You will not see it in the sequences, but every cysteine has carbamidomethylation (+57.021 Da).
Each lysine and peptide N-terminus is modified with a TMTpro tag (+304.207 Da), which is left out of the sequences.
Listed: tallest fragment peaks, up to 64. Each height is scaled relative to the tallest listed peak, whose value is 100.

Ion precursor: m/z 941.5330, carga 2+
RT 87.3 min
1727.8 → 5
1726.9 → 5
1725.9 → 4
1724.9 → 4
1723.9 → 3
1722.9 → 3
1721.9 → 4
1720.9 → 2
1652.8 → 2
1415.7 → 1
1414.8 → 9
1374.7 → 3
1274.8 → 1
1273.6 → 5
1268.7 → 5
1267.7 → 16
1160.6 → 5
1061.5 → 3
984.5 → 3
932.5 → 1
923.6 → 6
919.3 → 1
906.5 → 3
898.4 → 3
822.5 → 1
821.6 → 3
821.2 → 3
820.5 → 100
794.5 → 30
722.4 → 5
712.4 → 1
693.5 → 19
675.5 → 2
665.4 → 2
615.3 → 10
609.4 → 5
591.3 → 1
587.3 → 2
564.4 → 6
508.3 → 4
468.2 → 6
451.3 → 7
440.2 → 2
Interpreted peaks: [(451.3, "y1 +K"), (508.3, "y2 +G"), (609.4, "y3 +T"), (722.4, "y4 +L"), (984.5, "y6 +YV"), (1267.7, "y9 +PGE"), (1414.8, "y10 +F"), (468.2, "b1 +Y"), (615.3, "b2 +F"), (712.4, "b3 +P"), (898.4, "b5 +GE"), (1061.5, "b6 +Y"), (1160.6, "b7 +V"), (1273.6, "b8 +L"), (1374.7, "b9 +T"), (591.3, "y3-H2O"), (440.2, "a1"), (587.3, "a2"), (1268.7, "y9+i"), (1274.8, "b8+i"), (1415.7, "y10+i")]
First choice: YFPGEYVLTGK
Estimated confidence: 0.99
Elemental formula: C78[13C]14H138N14[15N]4O23
Error: -1.0 ppm
Intensity explained: 32%
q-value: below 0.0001
Protein: Putative penicillin acylase (KY5_1558c, A0A291Q500)
Location: 249-259
Species: Streptomyces formicae
Stretches of unproven order: G4-E5

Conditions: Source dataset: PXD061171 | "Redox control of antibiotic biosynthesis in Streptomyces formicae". The biological material was derived from Streptomyces formicae. The sample: material: whole-cell biomass; medium: SFM agar; time: 5 days growth. The digestion used trypsin. Spectra were recorded on Orbitrap Eclipse using CID fragmentation. Low-resolution MS/MS; allow 0.5 m/z on fragment masses.